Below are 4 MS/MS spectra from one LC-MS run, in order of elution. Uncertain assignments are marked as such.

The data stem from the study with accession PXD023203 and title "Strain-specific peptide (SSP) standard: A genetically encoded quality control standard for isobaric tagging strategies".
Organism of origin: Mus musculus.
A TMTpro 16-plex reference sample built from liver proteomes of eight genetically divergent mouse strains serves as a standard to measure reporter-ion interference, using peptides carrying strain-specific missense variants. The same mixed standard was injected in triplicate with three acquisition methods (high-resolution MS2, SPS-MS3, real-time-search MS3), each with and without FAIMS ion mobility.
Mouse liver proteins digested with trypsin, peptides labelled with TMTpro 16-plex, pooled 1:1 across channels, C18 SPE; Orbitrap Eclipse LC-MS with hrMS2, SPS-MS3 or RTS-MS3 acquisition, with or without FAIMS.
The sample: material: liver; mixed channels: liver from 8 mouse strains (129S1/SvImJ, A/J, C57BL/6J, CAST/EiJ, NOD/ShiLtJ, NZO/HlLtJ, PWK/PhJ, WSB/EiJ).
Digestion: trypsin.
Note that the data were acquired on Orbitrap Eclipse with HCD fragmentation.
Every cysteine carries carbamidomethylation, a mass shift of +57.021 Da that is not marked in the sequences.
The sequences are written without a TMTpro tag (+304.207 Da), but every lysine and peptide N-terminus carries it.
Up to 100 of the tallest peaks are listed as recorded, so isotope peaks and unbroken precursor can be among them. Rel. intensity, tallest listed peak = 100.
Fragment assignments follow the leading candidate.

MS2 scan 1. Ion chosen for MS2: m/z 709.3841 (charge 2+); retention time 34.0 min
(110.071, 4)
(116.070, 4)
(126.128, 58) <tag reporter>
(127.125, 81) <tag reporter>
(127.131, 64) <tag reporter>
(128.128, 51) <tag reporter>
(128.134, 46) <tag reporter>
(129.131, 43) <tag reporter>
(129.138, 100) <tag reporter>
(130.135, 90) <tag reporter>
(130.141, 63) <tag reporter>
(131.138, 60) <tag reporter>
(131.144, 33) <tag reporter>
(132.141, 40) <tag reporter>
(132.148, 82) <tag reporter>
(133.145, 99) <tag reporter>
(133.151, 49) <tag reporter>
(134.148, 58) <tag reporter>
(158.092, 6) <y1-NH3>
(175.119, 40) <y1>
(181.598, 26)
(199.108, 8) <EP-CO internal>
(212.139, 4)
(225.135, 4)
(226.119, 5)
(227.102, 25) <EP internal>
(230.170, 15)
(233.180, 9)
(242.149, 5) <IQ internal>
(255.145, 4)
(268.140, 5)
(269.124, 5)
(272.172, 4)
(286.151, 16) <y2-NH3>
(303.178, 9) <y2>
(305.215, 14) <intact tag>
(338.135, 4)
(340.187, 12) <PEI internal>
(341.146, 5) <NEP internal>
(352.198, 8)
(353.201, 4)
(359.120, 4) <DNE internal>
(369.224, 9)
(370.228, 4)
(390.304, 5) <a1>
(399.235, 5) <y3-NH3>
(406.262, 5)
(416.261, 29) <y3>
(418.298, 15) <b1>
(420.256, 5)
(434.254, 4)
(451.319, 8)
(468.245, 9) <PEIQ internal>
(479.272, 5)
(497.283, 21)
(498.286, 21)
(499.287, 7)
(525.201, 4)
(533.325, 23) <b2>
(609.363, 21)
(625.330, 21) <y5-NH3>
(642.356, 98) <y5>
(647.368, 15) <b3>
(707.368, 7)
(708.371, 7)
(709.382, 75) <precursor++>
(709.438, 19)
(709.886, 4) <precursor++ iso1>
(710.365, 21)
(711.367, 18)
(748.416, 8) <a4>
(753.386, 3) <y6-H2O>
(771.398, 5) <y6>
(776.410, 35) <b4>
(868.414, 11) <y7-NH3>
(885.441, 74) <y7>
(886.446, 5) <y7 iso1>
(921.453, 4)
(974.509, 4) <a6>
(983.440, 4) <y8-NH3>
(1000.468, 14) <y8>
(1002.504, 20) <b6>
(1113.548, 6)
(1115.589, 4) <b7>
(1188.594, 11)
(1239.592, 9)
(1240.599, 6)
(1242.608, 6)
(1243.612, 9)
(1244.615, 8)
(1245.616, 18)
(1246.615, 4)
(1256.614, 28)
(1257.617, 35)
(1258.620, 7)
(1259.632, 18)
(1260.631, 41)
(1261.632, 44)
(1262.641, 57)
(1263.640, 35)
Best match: LDNEPEIQR
Match probability: 0.99
Mods: only the fixed ones | Formula: C54[13C]7H101N15[15N]2O21 | Calculated monoisotopic mass: 1416.7533 Da | Source protein: Peroxisomal acyl-coenzyme A oxidase 2 (Acox2, Q9QXD1) | Precursor neutral mass: 1416.754 Da

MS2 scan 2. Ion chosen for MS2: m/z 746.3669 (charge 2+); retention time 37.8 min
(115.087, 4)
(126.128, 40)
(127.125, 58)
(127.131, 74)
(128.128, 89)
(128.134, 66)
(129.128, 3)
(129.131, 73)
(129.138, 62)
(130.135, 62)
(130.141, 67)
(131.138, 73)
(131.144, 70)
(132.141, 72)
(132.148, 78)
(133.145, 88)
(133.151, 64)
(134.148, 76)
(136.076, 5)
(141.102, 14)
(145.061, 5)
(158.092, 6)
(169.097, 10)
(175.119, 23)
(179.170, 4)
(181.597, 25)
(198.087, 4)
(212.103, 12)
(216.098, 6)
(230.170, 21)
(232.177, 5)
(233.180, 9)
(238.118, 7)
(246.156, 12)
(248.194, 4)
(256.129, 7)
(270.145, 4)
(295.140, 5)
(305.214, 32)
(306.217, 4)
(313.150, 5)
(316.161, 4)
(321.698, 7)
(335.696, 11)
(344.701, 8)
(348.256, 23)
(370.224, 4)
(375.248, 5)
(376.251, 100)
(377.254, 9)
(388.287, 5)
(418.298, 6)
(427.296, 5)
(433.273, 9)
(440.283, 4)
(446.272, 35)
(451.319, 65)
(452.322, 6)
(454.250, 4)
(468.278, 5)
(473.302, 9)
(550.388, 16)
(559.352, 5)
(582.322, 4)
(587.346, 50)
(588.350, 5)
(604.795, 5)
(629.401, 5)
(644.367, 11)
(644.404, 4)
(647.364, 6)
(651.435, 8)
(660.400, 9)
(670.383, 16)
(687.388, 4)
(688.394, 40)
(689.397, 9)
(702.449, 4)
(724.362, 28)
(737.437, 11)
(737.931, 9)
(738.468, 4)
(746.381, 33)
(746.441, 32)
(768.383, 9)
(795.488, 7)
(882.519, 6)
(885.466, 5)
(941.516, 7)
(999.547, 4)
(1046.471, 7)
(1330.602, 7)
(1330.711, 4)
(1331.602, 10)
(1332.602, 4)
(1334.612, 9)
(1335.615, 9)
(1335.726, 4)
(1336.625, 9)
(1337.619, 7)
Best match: unassigned
Precursor neutral mass: 1490.719 Da

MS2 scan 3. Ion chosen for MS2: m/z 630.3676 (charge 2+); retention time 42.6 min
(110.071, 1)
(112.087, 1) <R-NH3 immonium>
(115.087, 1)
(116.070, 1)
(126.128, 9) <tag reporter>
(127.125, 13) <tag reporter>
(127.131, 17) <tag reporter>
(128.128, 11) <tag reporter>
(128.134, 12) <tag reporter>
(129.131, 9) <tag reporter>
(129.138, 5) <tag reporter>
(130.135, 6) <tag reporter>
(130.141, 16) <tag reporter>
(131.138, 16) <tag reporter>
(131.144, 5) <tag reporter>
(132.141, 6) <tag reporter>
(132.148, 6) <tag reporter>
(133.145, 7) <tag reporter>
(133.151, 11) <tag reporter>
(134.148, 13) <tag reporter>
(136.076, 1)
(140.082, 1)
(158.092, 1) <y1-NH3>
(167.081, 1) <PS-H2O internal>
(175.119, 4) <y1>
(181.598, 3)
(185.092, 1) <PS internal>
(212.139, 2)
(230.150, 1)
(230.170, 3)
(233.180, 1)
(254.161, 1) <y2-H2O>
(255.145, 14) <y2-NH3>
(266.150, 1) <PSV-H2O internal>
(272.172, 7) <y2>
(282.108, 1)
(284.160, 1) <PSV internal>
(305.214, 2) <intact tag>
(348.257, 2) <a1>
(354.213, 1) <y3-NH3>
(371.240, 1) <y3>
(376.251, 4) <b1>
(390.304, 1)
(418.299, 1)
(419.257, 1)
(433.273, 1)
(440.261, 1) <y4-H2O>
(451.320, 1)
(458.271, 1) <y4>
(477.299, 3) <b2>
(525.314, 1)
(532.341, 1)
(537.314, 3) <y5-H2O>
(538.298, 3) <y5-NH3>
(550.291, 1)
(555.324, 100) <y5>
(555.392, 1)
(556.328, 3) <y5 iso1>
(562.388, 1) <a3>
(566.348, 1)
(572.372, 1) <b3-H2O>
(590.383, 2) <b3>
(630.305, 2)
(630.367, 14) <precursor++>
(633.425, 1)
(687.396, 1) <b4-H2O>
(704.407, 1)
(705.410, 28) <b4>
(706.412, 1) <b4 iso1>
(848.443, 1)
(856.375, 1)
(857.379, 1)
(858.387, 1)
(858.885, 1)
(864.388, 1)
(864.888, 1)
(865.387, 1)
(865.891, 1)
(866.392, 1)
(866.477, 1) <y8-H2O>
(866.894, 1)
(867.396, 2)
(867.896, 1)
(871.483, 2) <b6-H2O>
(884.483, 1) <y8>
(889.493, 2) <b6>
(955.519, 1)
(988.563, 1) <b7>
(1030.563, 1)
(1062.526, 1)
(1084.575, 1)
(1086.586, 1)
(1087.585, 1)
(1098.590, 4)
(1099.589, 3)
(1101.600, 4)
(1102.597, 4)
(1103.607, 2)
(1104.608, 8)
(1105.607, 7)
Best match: ATLDPSVPR
Match probability: 0.99
Mods: only the fixed ones | Formula: C49[13C]7H95N13[15N]2O17 | Calculated monoisotopic mass: 1258.7206 Da | Source protein: Cytochrome P450 2B10 (Cyp2b10, P12791) | Precursor neutral mass: 1258.721 Da

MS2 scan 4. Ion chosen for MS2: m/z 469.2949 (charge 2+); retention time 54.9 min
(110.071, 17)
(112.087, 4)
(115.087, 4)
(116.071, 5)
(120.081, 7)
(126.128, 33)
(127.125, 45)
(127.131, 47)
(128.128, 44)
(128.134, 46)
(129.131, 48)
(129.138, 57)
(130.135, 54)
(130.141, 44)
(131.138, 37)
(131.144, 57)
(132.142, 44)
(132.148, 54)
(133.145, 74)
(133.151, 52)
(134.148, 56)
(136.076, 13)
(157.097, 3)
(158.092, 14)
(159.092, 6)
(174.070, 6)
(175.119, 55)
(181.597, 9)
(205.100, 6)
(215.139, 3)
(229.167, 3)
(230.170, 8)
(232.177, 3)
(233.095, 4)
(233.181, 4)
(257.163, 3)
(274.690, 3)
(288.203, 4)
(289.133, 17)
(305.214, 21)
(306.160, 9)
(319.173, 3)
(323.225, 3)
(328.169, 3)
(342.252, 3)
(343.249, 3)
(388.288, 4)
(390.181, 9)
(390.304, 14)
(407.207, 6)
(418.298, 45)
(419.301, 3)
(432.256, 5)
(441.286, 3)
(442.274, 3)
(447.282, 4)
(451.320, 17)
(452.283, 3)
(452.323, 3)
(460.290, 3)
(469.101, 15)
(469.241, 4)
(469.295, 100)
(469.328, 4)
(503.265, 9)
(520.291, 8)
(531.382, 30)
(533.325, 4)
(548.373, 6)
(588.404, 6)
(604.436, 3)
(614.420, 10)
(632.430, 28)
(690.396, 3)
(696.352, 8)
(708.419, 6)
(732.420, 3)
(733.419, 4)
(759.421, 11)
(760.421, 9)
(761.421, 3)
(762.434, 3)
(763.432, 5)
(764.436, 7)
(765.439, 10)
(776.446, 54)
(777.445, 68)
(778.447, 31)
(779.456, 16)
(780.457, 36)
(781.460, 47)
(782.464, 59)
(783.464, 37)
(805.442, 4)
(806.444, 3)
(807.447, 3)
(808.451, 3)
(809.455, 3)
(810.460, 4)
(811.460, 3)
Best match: no reliable match
Precursor neutral mass: 936.575 Da